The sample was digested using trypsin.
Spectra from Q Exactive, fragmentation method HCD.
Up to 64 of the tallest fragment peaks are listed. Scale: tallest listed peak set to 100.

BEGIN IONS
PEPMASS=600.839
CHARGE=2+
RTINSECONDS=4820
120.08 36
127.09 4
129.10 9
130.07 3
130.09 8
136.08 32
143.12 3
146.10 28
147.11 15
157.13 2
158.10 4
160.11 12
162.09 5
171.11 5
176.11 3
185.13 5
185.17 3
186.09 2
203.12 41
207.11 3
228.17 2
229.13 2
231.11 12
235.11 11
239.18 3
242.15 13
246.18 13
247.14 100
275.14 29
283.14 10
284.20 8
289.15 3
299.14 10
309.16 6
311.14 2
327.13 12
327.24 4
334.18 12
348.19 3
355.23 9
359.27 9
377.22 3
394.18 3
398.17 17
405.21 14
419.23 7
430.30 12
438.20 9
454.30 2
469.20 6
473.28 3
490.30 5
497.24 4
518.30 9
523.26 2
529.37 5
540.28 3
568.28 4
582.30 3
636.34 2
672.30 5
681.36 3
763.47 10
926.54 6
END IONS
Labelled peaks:
immonium F: 120.08
y1-H2O: 129.10
y1-NH3: 130.09
immonium Y: 136.08
int AV-CO: 143.12
y1: 147.11
int AL-CO: 157.13
int AV: 171.11
int AL: 185.13
int YA-CO: 207.11
y2-H2O: 228.17
int YA: 235.11
int AVA: 242.15
y2: 246.18
a2: 247.14
b2: 275.14
int FY-CO: 283.14
int VAL: 284.20
int YY-CO: 299.14
int FY: 311.14
int YY: 327.13
int YAV: 334.18
int AVAL: 355.23
y3: 359.27
int YYA: 398.17
int YAVA: 405.21
y4: 430.30
b3: 438.20
int YYAV: 497.24
y5: 529.37
b5: 672.30
y7: 763.47
y8: 926.54
Peptide call: (+26.02)-TFYYAVALVK
Confidence: 0.85
Bonds covered: 7 of 9